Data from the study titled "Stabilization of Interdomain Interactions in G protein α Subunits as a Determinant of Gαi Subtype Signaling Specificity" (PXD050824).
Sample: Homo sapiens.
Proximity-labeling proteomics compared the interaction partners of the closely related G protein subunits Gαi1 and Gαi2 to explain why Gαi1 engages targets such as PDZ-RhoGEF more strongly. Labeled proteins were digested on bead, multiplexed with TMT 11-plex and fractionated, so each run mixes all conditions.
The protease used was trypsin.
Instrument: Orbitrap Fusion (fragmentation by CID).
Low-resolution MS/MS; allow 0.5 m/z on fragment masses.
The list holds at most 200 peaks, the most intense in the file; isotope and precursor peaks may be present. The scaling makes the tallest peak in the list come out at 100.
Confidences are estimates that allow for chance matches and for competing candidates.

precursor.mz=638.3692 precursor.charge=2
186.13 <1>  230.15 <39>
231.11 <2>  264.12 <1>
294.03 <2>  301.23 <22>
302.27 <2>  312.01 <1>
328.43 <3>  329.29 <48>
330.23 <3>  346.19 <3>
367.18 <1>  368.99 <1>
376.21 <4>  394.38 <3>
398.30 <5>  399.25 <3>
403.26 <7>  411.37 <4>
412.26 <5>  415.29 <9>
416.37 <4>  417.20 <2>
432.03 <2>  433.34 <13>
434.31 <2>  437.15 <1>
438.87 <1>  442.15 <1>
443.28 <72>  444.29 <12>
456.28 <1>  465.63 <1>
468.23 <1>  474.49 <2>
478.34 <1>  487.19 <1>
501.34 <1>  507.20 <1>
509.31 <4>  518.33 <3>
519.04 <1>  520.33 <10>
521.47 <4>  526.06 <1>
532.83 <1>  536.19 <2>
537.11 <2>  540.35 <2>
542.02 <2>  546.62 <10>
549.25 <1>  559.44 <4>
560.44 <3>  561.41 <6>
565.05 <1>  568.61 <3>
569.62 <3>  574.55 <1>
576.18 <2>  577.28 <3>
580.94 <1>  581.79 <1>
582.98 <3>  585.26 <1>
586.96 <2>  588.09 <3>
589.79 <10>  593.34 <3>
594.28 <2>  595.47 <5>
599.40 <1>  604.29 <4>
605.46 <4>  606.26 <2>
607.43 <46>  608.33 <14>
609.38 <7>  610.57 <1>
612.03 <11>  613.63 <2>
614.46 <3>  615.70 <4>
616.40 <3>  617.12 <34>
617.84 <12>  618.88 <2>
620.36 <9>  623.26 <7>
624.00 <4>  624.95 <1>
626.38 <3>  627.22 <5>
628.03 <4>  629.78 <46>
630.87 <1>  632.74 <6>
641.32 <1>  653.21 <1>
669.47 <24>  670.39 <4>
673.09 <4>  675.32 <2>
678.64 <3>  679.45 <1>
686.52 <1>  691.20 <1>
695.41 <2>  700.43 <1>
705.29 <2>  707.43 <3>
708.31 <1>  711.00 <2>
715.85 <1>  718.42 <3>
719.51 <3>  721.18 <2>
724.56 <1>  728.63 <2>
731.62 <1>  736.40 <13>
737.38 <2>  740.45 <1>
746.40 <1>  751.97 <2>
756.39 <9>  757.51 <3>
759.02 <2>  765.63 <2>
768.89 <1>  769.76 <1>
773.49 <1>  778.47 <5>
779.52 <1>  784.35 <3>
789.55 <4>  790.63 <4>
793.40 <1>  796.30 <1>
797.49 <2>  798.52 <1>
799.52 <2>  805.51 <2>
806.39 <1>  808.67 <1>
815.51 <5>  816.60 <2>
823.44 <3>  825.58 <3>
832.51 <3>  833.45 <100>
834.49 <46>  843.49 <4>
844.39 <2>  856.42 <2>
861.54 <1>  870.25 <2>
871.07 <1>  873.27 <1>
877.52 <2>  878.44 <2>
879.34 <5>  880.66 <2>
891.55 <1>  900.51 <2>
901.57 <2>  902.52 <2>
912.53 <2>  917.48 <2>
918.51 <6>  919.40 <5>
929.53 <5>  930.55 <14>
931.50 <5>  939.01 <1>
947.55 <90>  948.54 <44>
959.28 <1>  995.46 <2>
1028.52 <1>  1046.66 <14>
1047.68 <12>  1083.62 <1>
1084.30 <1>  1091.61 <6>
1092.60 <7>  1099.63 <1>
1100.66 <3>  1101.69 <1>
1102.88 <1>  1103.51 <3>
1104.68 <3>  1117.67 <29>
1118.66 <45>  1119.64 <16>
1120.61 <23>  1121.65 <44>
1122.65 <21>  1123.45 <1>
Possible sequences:
- (+229.16)-VNPESSGK(+229.16), 0.99
Chemical formula: C49[13C]8H96N12[15N]2O18
Calculated mass: 1274.7236 Da
Mass error: +0.2 ppm
Backbone bonds with an ion: 7 of 7
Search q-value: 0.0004
From protein: G protein-regulated inducer of neurite outgrowth 1 (GPRIN1, Q7Z2K8)
Residues whose order the peaks leave open: none
Assigned peaks:
- 433.34: y2
- 520.33: y3
- 607.43: y4
- 736.40: y5
- 833.45: y6
- 947.55: y7
- 329.29: b1
- 443.28: b2
- 540.35: b3
- 669.47: b4
- 756.39: b5
- 843.49: b6
- 900.51: b7
- 718.42: y5-H2O
- 929.53: y7-H2O
- 930.55: y7-NH3
- 301.23: a1
- 415.29: a2 or y2-H2O
- 629.78: precursor-H2O^2
- 434.31: y2 13C
- 444.29: b2 13C
- 521.47: y3 13C
- 608.33: y4 13C
- 670.39: b4 13C
- 737.38: y5 13C
- 757.51: b5 13C
- 834.49: y6 13C
- 844.39: b6 13C
- 931.50: y7-NH3 13C
- 948.54: y7 13C